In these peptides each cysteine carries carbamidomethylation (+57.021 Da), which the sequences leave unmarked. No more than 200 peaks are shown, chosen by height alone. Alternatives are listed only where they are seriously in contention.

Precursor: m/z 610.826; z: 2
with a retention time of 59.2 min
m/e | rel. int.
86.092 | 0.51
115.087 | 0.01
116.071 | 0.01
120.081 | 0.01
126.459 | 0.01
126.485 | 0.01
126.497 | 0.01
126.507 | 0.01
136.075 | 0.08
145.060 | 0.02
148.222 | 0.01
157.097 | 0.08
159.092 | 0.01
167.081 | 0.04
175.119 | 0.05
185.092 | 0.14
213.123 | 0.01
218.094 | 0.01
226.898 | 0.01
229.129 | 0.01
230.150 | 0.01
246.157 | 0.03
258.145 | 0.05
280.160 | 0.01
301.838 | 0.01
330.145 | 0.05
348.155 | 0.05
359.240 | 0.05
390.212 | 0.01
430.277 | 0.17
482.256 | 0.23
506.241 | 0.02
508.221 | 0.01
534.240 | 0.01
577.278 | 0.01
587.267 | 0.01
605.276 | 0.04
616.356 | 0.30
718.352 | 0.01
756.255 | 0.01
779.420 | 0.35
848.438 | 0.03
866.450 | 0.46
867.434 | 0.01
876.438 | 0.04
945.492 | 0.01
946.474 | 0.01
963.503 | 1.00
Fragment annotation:
- 175.119: y1+ +R
- 246.157: y2+ +A
- 359.240: y3+ +I
- 430.277: y4+ +A
- 616.356: y5+ +W
- 779.420: y6+ +Y
- 390.212: y6++
- 866.450: y7+ +S
- 963.503: y8+ +P
- 482.256: y8++
- 145.060: b2+ +SG
- 258.145: b3+ +I
- 229.129: y2-NH3+
- 848.438: y7-H2O+
- 945.492: y8-H2O+
- 946.474: y8-NH3+
- 230.150: a3+
- 157.097: int PS-CO
- 167.081: int PS-H2O
- 185.092: int PS
- 330.145: int PSY-H2O
- 348.155: int PSY
- 508.221: int SYWA
- 605.276: int PSYWA
- 718.352: int PSYWAI
- 136.075: immonium Y
- 159.092: immonium W
Best match: SGIPSYWAIAR, secure, 99%
Calculated monoisotopic mass: 1219.6350 Da
Matched intensity: 82%
Bonds covered: 9 of 10
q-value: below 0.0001
From protein: Glycosyl transferase CAP10 domain-containing protein (SMACR_03554, A0A8S9A2T6)
Taxon: Sordaria macrospora

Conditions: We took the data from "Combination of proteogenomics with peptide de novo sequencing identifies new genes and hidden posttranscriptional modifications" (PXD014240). The sample material stems from Sordaria macrospora. The sample: strain: R19027 (wild type); genotype: wild type; genome: PRJNA391581; material: mycelium; time: 7 days; medium: BMM liquid medium; method: trypsin digestion, pH 8. Proteolysis: trypsin.